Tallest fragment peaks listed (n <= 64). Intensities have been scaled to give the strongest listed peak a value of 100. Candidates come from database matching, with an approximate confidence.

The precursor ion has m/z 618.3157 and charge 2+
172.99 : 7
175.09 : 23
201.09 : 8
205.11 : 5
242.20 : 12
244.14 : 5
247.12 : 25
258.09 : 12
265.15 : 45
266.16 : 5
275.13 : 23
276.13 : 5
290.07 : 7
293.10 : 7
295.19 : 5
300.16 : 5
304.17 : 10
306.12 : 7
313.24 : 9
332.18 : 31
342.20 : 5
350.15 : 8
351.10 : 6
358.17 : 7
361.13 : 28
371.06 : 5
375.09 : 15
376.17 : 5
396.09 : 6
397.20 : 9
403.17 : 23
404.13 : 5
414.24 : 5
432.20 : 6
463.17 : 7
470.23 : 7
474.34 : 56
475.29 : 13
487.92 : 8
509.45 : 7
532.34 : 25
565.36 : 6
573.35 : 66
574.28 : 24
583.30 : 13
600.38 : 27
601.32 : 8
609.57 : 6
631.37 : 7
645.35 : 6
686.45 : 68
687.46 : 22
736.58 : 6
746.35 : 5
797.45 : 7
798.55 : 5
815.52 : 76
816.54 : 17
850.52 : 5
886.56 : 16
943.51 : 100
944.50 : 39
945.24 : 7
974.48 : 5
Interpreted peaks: {"y1": 175.09, "y2": 290.07, "y3": 361.13, "y4": 474.34, "y5": 573.35, "y6": 686.45, "y7": 815.52, "y8": 886.56, "y9": 943.51, "b2": 293.10, "b3": 350.15, "y7-H2O": 797.45, "b2-H2O": 275.13, "b3-H2O": 332.18, "b4-H2O": 403.17, "b6-H2O": 645.35, "a2": 265.15, "y4 13C": 475.29, "y5 13C": 574.28, "y6 13C": 687.46, "y7 13C": 816.54, "y9 13C": 944.50}
Ranked matches:
  EYGAELVLADR (99%)
Precursor mass error: -2.0 ppm
Share of listed intensity explained: 67%
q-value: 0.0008

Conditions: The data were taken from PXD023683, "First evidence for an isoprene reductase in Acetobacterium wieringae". Recorded for this sample: organism: enrichment culture (Acetobacterium wieringae and Comamonas sp.); material: cells; medium: H2/bicarbonate minimal medium; treatment: no isoprene; time: 10 days. Cleavage enzyme: trypsin. Data were collected with HCD fragmentation on Orbitrap Fusion Lumos. Fragment tolerance: 0.5 m/z.